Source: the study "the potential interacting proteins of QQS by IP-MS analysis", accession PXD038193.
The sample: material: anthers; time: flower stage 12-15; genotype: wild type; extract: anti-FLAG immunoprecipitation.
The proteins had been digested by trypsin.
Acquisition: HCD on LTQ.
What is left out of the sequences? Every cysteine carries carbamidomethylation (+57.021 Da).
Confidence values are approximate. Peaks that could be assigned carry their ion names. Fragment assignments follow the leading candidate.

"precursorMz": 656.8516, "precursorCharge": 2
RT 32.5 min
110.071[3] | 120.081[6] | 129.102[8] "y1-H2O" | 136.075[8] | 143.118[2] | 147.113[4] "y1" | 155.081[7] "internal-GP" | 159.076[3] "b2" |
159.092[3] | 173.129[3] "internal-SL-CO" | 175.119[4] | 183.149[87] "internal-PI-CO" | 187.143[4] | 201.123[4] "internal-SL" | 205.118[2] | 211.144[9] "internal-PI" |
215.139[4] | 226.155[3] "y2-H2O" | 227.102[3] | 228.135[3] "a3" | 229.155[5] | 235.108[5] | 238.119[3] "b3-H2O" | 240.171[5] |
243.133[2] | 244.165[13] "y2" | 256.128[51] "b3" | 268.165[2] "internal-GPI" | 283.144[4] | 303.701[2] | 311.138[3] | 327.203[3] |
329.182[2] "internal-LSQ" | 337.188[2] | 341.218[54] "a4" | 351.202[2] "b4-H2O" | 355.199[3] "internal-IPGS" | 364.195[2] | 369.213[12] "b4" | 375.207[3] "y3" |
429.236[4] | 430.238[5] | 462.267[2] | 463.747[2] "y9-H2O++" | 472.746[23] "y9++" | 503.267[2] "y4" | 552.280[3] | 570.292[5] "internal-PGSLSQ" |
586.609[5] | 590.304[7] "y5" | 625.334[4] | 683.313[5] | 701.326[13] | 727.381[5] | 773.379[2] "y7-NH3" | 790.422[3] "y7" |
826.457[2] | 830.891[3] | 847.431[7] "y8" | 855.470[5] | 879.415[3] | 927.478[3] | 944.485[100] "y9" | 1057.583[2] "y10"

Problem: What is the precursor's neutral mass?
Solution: Multiplying (m/z − 1.00728) by 2 gives a neutral mass of 1311.689 Da.

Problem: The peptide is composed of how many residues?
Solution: 13 residues.

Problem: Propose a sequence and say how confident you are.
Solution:
- TGPIPGSLSQMPK - 0.99